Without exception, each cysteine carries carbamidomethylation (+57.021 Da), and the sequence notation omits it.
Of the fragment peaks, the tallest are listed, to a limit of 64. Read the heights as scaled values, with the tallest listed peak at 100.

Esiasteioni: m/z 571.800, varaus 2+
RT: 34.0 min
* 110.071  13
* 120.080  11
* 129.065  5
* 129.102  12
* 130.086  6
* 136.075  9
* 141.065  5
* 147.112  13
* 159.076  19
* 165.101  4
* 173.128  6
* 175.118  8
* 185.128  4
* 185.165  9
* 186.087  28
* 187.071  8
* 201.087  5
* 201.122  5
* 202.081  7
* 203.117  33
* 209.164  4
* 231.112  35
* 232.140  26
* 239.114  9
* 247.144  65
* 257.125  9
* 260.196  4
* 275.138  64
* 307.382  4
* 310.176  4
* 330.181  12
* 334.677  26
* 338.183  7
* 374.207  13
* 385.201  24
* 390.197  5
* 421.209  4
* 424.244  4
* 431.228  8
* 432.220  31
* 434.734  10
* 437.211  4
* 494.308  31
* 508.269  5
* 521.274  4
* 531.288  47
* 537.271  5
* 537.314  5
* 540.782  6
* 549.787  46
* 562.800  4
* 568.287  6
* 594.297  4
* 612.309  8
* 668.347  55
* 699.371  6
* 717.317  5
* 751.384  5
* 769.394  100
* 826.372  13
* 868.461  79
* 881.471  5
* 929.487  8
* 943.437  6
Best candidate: [+26.0157]-TFVTHVAEGR
Assignment confidence: fairly confident, 85%
Modifications: an acetaldehyde adduct on the N-terminus; Calculated monoisotopic mass: 1141.5880 Da; Share of listed intensity explained: 65%; Protein: Signal peptide peptidase A, SppA, 67K type (Fjoh_1718, A5FJ70); Protein positions: 463-472; Species: Flavobacterium johnsoniae; Precursor neutral mass: 1141.585 Da; Residues whose order the peaks leave open: A7-E8
Ion assignments:
ion	m/z
y1	175.118
y2	232.140
y4	432.220
y5	531.288
y6	668.347
y6++	334.677
y7	769.394
y7++	385.201
y8	868.461
y8++	434.734
y9++	508.269
b2	275.138
b3	374.207
b5	612.309
y7-H2O	751.384
b2-H2O	257.125
b5-H2O	594.297
a2	247.144
prec-H2O++	562.800
EG-CO internal	159.076
VT-CO internal	173.128
EG internal	187.071
AE internal	201.087
VT internal	201.122
TH internal	239.114
VTH internal	338.183
HVAE internal	437.211
imm(H)	110.071
imm(F)	120.080

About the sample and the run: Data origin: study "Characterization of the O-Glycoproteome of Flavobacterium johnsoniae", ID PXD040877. The sample comes from Flavobacterium johnsoniae UW101. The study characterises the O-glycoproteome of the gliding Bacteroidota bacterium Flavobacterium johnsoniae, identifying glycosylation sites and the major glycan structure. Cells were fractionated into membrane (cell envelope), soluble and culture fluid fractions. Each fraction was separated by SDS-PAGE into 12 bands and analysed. The protease here was trypsin. The measurements were made on Orbitrap Fusion Lumos.